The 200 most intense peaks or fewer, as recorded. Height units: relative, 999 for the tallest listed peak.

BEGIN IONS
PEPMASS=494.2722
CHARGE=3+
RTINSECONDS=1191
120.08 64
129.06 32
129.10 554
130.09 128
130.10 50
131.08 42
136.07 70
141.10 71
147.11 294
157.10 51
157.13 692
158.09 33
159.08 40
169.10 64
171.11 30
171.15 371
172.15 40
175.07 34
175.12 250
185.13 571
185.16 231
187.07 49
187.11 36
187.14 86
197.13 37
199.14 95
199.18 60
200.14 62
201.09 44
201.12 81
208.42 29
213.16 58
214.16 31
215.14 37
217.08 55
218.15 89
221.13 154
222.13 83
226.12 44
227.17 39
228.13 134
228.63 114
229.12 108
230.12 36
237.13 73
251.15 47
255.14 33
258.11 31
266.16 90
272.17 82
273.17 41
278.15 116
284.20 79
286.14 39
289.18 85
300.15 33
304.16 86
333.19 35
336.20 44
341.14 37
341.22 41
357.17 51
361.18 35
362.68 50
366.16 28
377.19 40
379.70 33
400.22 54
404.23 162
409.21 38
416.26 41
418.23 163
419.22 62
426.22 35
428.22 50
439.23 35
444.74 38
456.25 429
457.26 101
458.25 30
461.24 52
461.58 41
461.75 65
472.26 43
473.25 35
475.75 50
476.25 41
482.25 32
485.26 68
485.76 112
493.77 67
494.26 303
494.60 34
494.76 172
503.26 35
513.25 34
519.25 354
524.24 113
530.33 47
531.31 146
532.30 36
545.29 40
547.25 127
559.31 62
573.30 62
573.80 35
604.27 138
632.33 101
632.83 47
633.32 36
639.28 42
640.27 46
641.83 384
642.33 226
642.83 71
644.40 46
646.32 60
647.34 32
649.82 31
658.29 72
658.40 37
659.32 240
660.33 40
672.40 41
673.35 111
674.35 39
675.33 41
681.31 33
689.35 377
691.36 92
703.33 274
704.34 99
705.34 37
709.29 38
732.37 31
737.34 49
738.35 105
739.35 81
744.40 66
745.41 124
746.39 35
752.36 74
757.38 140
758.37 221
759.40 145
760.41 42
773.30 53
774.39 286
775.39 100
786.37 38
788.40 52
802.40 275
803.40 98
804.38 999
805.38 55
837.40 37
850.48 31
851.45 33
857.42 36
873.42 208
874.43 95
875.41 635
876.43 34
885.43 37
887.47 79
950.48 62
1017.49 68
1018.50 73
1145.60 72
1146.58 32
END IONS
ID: VVHKEEDLIEAAK [0.99]
Formula: C65H109N17O22 | Calculated mass: 1479.7933 Da | Share of listed intensity explained: 22% | Backbone bonds with an ion: 9 of 12 | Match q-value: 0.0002 | Order taken from the database: K4-D7
Fragment assignments: 129.10 y_1-H2O | 130.09 y_1-NH3 | 130.10 y_1-H2O M+1 | 147.11 y_1 | 171.15 a_2 | 172.15 a_2 M+1 | 199.14 b_2 | 200.14 y_2-H2O | 201.12 y_2-NH3 | 218.15 y_2 | 266.16 y_5++ | 289.18 y_3 | 336.20 b_3 | 400.22 y_4-H2O | 418.23 y_4 | 428.22 y_11+++ | 461.24 y_12+++ | 461.58 y_12+++ M+1 | 475.75 b_8++ | 476.25 b_8++ M+1 | 531.31 y_5 | 573.30 y_10++ | 573.80 y_10++ M+1 | 632.33 b_11++ | 632.83 b_11++ M+1 | 633.32 y_11-NH3++ | 641.83 y_11++ | 642.33 y_11++ M+1 | 642.83 y_11++ M+2 | 644.40 y_6 | 691.36 y_12++ | 837.40 b_7 | 950.48 b_8 | 1145.60 y_10
Probable second peptide in the scan: IADGLDAASR [z=2] - 175.12 y_1 | 185.13 b_2 | 300.15 b_3 | 333.19 y_3 | 357.17 b_4 | 404.23 y_4 | 519.25 y_5 | 689.35 y_7 | 804.38 y_8 | 875.41 y_9

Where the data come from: enzyme=trypsin. Tandem mass spectra were obtained on Orbitrap Exploris 480 by means of HCD fragmentation.